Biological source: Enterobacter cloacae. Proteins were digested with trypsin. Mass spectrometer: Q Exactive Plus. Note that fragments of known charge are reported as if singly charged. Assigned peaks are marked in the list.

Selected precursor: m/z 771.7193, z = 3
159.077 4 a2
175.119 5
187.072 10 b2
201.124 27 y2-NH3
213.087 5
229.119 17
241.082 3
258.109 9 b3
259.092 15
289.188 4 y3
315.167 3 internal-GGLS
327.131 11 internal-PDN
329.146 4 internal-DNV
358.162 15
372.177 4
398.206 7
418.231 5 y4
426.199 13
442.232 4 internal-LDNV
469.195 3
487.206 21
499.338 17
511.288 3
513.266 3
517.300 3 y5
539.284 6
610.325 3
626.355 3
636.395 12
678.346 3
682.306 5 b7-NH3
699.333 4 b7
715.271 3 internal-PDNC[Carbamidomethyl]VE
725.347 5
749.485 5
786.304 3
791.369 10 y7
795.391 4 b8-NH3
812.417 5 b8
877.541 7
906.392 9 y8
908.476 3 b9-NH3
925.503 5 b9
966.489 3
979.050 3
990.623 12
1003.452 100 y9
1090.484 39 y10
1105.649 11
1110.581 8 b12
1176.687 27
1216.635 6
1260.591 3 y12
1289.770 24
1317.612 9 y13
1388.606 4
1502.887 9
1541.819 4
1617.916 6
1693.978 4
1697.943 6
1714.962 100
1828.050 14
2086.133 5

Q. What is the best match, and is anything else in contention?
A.
#1 GEALDNVLLAGGLSPDNC[Carbamidomethyl]VEAAK	near certain

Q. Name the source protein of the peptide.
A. Multifunctional fusion protein (trpC, A0A0M7HYN1), residues 396 to 418 (shared; other genes: 1).

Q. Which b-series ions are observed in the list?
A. b2, b3, b7, b8, b9 and b12.

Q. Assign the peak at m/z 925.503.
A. The peak at m/z 925.503 is assigned to b9, which represents the first 9 residues (GEALDNVLL), charge 1+.

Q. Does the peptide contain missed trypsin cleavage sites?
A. No missed cleavages.